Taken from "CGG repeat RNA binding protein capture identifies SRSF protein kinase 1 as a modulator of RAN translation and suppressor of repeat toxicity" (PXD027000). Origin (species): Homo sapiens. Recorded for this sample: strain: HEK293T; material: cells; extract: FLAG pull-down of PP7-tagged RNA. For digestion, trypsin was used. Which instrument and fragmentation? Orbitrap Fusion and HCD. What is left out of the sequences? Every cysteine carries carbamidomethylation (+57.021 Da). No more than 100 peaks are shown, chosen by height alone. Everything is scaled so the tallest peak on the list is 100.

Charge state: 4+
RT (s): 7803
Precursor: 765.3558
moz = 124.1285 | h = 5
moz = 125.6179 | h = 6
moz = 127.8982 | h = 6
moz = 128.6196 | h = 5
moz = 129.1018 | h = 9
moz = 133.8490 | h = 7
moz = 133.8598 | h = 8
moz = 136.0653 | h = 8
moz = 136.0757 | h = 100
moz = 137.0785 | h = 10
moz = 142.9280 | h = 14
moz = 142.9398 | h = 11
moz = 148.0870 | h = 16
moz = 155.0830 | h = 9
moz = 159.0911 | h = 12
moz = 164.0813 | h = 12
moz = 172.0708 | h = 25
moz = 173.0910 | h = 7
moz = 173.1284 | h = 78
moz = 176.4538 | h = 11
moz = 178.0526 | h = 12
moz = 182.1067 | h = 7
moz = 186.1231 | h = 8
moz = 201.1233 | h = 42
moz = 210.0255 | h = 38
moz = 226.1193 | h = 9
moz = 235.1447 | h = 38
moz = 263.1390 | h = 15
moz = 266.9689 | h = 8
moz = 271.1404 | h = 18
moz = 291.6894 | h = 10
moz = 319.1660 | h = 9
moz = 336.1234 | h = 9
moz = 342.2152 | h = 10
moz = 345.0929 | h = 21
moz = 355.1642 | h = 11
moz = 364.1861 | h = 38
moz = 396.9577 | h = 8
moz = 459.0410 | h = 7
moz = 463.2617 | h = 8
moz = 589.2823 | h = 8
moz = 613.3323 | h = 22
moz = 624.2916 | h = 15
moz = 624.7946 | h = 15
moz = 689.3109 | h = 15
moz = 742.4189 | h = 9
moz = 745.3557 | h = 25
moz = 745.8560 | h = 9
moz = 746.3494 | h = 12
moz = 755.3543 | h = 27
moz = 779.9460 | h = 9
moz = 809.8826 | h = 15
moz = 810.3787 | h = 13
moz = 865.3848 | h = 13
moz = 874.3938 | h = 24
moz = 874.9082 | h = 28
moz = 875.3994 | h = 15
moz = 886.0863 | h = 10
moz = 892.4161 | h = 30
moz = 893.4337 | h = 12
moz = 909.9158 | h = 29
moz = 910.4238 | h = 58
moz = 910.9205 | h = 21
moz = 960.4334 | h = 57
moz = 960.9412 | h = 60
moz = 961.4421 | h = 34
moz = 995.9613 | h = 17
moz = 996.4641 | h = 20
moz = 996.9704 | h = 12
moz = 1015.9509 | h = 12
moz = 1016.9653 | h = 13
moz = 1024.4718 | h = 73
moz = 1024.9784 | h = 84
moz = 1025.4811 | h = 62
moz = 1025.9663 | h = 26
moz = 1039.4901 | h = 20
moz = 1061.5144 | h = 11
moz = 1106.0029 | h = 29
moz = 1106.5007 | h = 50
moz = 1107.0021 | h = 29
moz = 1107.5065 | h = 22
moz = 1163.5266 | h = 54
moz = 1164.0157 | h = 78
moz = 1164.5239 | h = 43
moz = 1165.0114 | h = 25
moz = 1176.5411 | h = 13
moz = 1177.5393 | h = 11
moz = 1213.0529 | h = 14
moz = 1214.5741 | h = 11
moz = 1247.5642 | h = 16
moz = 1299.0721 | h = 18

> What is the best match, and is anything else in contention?
1. SIYVGNVDYGATAEELEAHFHGCGSVNR[Label:13C(6)] 99%

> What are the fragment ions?
755.3543  y7
892.4161  y8
1039.4901  y9
1176.5411  y10
1247.5642  y11
624.2916  y11²⁺
745.3557  y13²⁺
809.8826  y14²⁺
874.3938  y15²⁺
909.9158  y16²⁺
960.4334  y17²⁺
995.9613  y18²⁺
1024.4718  y19²⁺
1106.0029  y20²⁺
1163.5266  y21²⁺
1213.0529  y22²⁺
201.1233  b2
364.1861  b3
463.2617  b4
865.3848  y15-H2O²⁺
1015.9509  y19-NH3²⁺
173.1284  a2
155.0830  internal AT-H2O
172.0708  internal GN
173.0910  internal AT
235.1447  internal YV-CO
263.1390  internal YV
271.1404  internal VGN
136.0757  Imm-Y
137.0785  Imm-Y isotope
624.7946  y11²⁺ isotope
745.8560  y13²⁺ isotope
810.3787  y14²⁺ isotope
910.4238  y16²⁺ isotope
910.9205  y16²⁺ 2nd isotope
960.9412  y17²⁺ isotope
961.4421  y17²⁺ 2nd isotope
996.4641  y18²⁺ isotope
996.9704  y18²⁺ 2nd isotope
1024.9784  y19²⁺ isotope
1025.4811  y19²⁺ 2nd isotope
1106.5007  y20²⁺ isotope
1107.0021  y20²⁺ 2nd isotope
1107.5065  y20²⁺ 3rd isotope
1177.5393  y10 isotope

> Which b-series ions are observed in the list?
b2, b3 and b4.

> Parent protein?
Polyadenylate-binding protein 2 (PABPN1, Q86U42), residues 173 to 200 (not unique: other genes encoding it, 1).

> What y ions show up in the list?
y7, y8, y9, y10, y11, y13, y14, y15, y16, y17, y18, y19, y20, y21 and y22.